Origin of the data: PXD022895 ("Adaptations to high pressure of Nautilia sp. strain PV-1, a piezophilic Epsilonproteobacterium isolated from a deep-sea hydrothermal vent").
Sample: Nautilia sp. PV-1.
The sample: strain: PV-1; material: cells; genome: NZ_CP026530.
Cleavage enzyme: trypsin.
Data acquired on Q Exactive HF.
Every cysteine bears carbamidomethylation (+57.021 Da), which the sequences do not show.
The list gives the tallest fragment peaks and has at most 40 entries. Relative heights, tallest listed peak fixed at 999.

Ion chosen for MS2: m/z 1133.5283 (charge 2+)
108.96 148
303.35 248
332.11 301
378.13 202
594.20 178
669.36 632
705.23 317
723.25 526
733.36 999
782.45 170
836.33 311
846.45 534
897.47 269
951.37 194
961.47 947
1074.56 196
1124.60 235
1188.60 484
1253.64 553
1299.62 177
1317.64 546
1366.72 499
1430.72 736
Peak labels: 733.36: y7; 846.45: y8; 961.47: y9; 1074.56: y10; 1188.60: y11; 1317.64: y12; 1430.72: y13; 332.11: b3; 594.20: b5; 723.25: b6; 836.33: b7; 669.36: y7-CH4SO; 782.45: y8-CH4SO; 897.47: y9-CH4SO; 1124.60: y11-CH4SO; 1253.64: y12-CH4SO; 1299.62: y12-H2O; 1366.72: y13-CH4SO; 705.23: b6-H2O; 378.13: int. DDF
Candidate: TDDFDEIIENIDIGGPTM[Oxidation]VR
Confidence in the match: 0.99
Modified residues: oxidation on M18 | Elemental formula: C96H152N24O37S | Calculated mass: 2265.0471 Da | Precursor error: -2.2 ppm | Backbone bonds with an ion: 10 of 19 | From protein: Bifunctional purine biosynthesis protein PurH (purH, B9L973) | Position in protein: 108-127 | Precursor neutral mass: 2265.042 Da | Order not shown by the fragments: T1-D3, F4-D5, G14-R20